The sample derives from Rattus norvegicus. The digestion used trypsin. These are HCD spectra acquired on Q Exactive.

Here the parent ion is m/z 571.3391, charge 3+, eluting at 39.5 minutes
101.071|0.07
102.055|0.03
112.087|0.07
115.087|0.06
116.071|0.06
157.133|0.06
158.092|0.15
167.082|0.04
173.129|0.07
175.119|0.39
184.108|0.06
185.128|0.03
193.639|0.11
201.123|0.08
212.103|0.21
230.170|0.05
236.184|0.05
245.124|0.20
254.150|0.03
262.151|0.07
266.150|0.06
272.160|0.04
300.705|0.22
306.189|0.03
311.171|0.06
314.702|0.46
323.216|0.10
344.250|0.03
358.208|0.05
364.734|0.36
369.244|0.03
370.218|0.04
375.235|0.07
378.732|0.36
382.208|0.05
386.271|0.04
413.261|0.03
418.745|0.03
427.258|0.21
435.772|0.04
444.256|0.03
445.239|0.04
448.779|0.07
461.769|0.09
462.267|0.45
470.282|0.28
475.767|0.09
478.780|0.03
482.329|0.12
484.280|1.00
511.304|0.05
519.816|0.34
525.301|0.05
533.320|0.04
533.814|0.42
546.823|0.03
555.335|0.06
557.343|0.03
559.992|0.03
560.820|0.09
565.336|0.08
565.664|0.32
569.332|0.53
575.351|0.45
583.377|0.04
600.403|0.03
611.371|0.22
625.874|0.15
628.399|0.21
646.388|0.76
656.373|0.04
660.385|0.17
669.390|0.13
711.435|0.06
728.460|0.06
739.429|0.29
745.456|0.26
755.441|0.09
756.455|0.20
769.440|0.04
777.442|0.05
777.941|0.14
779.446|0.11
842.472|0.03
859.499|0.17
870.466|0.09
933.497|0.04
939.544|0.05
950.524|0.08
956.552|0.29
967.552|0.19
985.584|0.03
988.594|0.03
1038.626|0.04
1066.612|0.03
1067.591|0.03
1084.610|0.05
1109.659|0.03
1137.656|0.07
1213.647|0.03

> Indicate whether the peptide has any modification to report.
Yes, list a TMT 6/10/11-plex tag on the N-terminus.

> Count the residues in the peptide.
It contains 13 residues.

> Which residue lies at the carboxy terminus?
The residue is arginine (R).

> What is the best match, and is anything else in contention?
(+229.16)-RLEQPNVAISLSR
Chance of being right: 0.99

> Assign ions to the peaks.
- 101.071: imm(Q)
- 102.055: imm(E)
- 112.087: imm(R-NH3)
- 157.133: internal-AI-CO
- 158.092: y1-NH3+
- 173.129: internal-IS-CO
- 175.119: y1+
- 184.108: internal-PN-CO
- 185.128: internal-AI
- 193.639: b1++
- 201.123: internal-IS
- 212.103: internal-PN
- 230.170: tag ion
- 245.124: y2-NH3+
- 254.150: internal-AIS-H2O
- 262.151: y2+
- 272.160: internal-AIS
- 306.189: b3-NH3++
- 311.171: internal-PNV
- 314.702: b3++
- 358.208: y3-NH3+
- 370.218: b4-NH3++
- 375.235: y3+
- 378.732: b4++
- 382.208: internal-PNVA
- 386.271: b1+
- 418.745: b5-NH3++
- 427.258: b5++
- 444.256: y4-H2O+
- 445.239: y4-NH3+
- 462.267: y4+
- 475.767: b6-NH3++
- 478.780: y9++
- 482.329: b2-NH3+
- 484.280: b6++
- 525.301: b7-NH3++
- 533.814: b7++
- 557.343: y5-H2O+
- 560.820: b8-NH3++
- 565.336: prec-H2O+++
- 565.664: prec-NH3+++
- 569.332: b8++
- 575.351: y5+
- 600.403: a3+
- 611.371: b3-NH3+
- 625.874: b9++
- 628.399: b3+
- 646.388: y6+
- 660.385: b10-H2O++
- 669.390: b10++
- 728.460: a4+
- 739.429: b4-NH3+
- 745.456: y7+
- 756.455: b4+
- 842.472: y8-NH3+
- 859.499: y8+
- 950.524: b6-NH3+
- 956.552: y9+
- 967.552: b6+
- 1038.626: a7+
- 1066.612: b7+
- 1067.591: y10-NH3+
- 1084.610: y10+
- 1109.659: a8+
- 1137.656: b8+
- 1213.647: y11+

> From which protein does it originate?
Rano class II histocompatibility antigen, B-1 beta chain (RT1-Bb, P29826), residues 119 to 131; number of other genes with the same peptide: 5.